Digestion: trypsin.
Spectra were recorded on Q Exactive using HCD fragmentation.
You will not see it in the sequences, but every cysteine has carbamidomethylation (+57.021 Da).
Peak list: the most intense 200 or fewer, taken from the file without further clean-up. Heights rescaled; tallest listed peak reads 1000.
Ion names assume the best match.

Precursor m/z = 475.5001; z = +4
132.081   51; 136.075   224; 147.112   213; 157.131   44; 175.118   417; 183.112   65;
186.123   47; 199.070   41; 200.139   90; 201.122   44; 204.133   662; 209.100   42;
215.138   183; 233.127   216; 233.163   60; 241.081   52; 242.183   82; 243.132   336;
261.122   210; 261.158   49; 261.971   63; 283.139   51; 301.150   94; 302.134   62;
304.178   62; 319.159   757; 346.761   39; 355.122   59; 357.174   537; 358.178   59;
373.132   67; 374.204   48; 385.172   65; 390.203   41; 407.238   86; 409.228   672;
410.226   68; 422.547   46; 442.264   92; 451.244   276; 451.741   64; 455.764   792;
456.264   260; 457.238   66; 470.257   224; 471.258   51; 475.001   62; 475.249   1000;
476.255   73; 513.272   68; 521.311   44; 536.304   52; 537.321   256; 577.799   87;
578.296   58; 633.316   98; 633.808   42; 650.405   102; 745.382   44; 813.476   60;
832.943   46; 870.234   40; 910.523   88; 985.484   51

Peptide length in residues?
A total of 15 residues.

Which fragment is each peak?
175.118 = y1+ +R, 409.228 = y3+ +PH, 537.321 = y4+ +K, 650.405 = y5+ +L, 407.238 = y6++ +Y, 910.523 = y7+ +P, 455.764 = y7++, 304.178 = y7+++, 513.272 = y8++ +D, 577.799 = y9++ +E, 243.132 = b2+ +LE, 357.174 = b3+ +N, 470.257 = b4+ +L, 745.382 = b6+ +FQ, 633.316 = y10-NH3++, 215.138 = a2+, 442.264 = a4+, 233.127 = PY-CO internal, 233.163 = LF-CO internal, 242.183 = LK internal, 261.122 = PY internal, 261.158 = LF internal, 355.122 = QED-H2O internal, 373.132 = QED internal, 374.204 = PYL internal, 136.075 = immonium Y, 358.178 = b3+ iso1, 456.264 = y7++ iso1, 471.258 = b4+ iso1, 578.296 = y9++ iso1

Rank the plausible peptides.
#1 LENLFQEDPYLKPHR | very high

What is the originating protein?
1,4-alpha-glucan branching enzyme (TRIADDRAFT_49690, B3RLP8, Trichoplax adhaerens), residues 9 to 23.

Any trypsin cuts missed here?
There are none.

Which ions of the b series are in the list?
b2, b3, b4 and b6.

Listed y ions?
y1, y3, y4, y5, y6, y7, y8 and y9.